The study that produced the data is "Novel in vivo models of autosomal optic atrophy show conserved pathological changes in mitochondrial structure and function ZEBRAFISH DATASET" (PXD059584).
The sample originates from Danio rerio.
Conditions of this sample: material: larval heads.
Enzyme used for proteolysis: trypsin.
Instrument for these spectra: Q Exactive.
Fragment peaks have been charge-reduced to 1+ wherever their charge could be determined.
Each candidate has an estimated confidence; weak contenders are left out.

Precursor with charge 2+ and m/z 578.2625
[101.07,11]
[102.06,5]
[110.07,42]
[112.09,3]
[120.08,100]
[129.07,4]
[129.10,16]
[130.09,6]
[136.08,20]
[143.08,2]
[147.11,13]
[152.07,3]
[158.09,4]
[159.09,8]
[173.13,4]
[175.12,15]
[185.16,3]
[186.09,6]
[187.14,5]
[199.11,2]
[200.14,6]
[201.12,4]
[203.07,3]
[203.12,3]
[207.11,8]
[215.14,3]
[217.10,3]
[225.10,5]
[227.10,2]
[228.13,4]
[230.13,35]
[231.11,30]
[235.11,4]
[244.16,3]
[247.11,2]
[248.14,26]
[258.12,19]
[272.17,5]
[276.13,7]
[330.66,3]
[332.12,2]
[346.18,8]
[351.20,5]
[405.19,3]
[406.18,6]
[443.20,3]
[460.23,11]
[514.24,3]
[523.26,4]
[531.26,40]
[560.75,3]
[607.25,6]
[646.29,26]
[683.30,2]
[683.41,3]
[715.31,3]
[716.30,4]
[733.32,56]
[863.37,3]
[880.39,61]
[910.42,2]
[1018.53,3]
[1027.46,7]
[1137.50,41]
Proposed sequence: QFFSDANGNR
Estimated probability: 0.99
Modifications: none
Formula: C49H70N16O17
Matched intensity: 59%
Bonds covered: 8 of 9
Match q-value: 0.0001
Source protein: Vitrin isoform X1 (vit, A0AC58H3F7)
Protein's organism: Danio rerio
Measured neutral mass: 1154.510 Da
Annotated peaks: 101.07 [a1]; 112.09 [imm(R-17)]; 120.08 [imm(F)]; 158.09 [y1-17]; 175.12 [y1]; 203.07 [internal-SD]; 207.11 [internal-FS-28]; 217.10 [internal-FS-18]; 235.11 [internal-FS]; 248.14 [a2]; 258.12 [b2-18]; 276.13 [b2]; 346.18 [y3]; 405.19 [b3-18]; 406.18 [b3-17]; 443.20 [y4-17]; 460.23 [y4]; 514.24 [y9(2+)]; 531.26 [y5]; 607.25 [b5-18]; 646.29 [y6]; 715.31 [y7-18]; 716.30 [y7-17]; 733.32 [y7]; 863.37 [y8-17]; 880.39 [y8]; 1027.46 [y9]